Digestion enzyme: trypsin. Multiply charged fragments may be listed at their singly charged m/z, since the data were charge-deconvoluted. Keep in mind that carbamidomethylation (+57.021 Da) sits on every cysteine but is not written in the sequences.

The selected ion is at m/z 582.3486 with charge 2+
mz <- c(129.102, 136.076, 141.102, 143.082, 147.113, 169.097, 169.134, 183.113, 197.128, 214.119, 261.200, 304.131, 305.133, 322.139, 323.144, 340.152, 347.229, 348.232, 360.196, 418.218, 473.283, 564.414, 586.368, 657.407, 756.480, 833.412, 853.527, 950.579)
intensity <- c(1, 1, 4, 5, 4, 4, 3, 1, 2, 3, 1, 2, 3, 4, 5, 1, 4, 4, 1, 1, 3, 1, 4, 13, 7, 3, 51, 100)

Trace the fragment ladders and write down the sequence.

At charge 2+, a precursor m/z of 582.3486 gives a neutral mass of 1162.683 Da.

y ions: C-terminus first, starting mass water plus a proton (19.018):
y(n) 360.196: +341.178 = a gap of unknown composition
y(n) 473.283: +113.087 = L/I
y(n) 586.368: +113.085 = L/I
y(n) 657.407: +71.039 = A
y(n) 756.480: +99.073 = V
y(n) 853.527: +97.047 = P
y(n) 950.579: +97.052 = P
The whole peptide (MH+) lies 213.11 above the last y ion, matching tentatively G + R, or N + V, order unknown

We read the b series from the N-terminus, starting from a proton (1.007):
b2 143.082: +142.075 = perhaps A + A
b3 214.119: +71.037 = A

These singly charged ions give only part of the sequence: [142.075]APPVALL[341.178]. Leu and Ile weigh the same, so both are written L.

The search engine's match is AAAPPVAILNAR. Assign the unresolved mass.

142.075 Da is AA, whose residues add up to 142.074.
341.178 Da is NAR, whose residues add up to 341.181.
The whole peptide comes to 1162.682 Da, against 1162.683 measured.

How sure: 0.99
Fragment annotation: 141.102 is internal AP-CO; 143.082 is b(2); 169.097 is internal AP; 169.134 is internal PV-CO; 197.128 is internal PV; 214.119 is b(3); 360.196 is y(3); 473.283 is y(4); 586.368 is y(5); 657.407 is y(6); 756.480 is y(7); 853.527 is y(8); 950.579 is y(9)